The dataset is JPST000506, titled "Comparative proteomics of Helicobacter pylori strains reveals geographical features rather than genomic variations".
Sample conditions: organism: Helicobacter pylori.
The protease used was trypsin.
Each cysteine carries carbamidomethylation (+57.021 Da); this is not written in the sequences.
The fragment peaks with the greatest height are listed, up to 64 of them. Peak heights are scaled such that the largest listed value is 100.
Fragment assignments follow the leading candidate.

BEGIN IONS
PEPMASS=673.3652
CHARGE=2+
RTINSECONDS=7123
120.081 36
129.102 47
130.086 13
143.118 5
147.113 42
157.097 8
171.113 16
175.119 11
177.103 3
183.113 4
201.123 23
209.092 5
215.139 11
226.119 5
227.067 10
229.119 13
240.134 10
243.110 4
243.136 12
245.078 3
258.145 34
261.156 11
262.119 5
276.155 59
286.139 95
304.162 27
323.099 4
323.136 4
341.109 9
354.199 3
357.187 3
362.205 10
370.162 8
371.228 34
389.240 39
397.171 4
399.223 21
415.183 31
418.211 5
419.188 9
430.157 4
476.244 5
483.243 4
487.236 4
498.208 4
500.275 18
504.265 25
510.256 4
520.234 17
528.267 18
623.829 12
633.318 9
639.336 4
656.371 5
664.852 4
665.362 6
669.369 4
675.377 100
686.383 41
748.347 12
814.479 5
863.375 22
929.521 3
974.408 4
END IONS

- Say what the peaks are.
  - 147.11: y(1) +K
- 261.16: y(2) +N
- 362.21: y(3) +T
- 476.24: y(4) +N
- 686.38: y(6) +PI
- 814.48: y(7) +K
- 623.83: y(11)++
- 157.10: b(2) +VG
- 304.16: b(3) +F
- 418.21: b(4) +N
- 130.09: y(1)-NH3
- 129.10: a(2)
- 664.85: p-NH3++
- 357.19: internal NNK
- 120.08: immonium F

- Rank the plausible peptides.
  VGFNNKPINTNK [confident]